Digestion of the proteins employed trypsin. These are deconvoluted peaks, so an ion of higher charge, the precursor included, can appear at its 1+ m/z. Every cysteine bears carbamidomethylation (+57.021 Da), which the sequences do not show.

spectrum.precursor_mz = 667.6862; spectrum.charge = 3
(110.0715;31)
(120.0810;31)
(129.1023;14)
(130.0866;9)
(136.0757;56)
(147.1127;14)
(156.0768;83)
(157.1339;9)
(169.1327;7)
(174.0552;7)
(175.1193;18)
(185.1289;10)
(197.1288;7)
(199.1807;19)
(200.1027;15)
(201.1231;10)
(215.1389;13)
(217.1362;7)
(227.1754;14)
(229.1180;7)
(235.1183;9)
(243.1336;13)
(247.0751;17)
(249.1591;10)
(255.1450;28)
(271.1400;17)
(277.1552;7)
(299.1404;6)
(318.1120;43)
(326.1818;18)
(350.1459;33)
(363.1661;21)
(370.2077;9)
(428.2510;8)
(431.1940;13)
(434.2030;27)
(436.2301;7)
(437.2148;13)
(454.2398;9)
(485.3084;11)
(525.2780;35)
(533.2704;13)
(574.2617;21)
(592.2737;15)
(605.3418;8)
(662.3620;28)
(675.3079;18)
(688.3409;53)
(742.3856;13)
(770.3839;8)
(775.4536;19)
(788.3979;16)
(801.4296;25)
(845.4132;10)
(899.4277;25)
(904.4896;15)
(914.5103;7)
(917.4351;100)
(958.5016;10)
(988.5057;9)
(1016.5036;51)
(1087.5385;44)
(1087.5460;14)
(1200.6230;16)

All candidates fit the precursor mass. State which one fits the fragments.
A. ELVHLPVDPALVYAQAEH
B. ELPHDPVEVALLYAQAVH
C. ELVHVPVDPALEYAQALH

Candidate B. b and y ions matched to peaks: 2 for A, 15 for B and 2 for C.

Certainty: very strong
Peak labels:
ion	m/z
y1+	156.0768
y2+	255.1450
y3+	326.1818
y4+	454.2398
y5+	525.2780
y6+	688.3409
y7+	801.4296
y8+	914.5103
b2+	243.1336
b5+	592.2737
b7+	788.3979
b8+	917.4351
b9+	1016.5036
b10+	1087.5385
b11+	1200.6230
y4-H2O+	436.2301
y4-NH3+	437.2148
b5-H2O+	574.2617
b7-H2O+	770.3839
b8-H2O+	899.4277
a2+	215.1389
a9+	988.5057
AL-CO internal	157.1339
PV-CO internal	169.1327
AL internal	185.1289
PV internal	197.1288
LL-CO internal	199.1807
AQ internal	200.1027
VE-CO internal	201.1231
LL internal	227.1754
VE internal	229.1180
PH internal	235.1183
LY-CO internal	249.1591
AQA internal	271.1400
LY internal	277.1552
PHD internal	350.1459
YAQ internal	363.1661
AQAV internal	370.2077
YAQA internal	434.2030
PHDPVE internal	675.3079
Imm-H	110.0715
Imm-Y	136.0757